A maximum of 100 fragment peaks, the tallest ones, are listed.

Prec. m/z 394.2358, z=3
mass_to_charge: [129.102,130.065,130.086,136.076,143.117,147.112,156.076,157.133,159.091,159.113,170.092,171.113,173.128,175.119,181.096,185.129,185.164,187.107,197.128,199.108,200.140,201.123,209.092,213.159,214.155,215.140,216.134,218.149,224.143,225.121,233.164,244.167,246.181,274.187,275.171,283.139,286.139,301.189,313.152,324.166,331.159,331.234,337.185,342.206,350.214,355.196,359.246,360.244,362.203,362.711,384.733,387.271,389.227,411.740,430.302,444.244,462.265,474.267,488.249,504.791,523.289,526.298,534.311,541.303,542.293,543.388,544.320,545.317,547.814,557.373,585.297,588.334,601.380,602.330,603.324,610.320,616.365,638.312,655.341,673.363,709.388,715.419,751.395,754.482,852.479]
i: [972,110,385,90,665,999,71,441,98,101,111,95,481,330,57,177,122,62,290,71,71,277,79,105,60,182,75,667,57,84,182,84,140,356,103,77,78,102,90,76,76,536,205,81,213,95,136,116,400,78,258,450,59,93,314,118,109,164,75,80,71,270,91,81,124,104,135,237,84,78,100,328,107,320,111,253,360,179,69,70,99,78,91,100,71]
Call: LSKDPN(-17.03)IVIAK (likely)
Measured neutral mass: 1179.686 Da
Matched peaks: 129.102 is y1-H2O, 130.086 is y1-NH3, 147.112 is y1, 173.128 is a2, 200.140 is y2-H2O, 201.123 is b2, 218.149 is y2, 313.152 is int(SKD-H2O), 331.159 is int(SKD), 331.234 is y3, 430.302 is y4, 444.244 is b4, 523.289 is b5-H2O, 534.311 is y10²⁺, 541.303 is b5, 543.388 is y5, 610.320 is a6, 638.312 is b6, 751.395 is b7, 852.479 is y8

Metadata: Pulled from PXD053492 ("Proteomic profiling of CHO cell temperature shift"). The sample comes from Cricetulus griseus. Digested with trypsin. Acquisition details: instrument Orbitrap Eclipse, fragmentation HCD.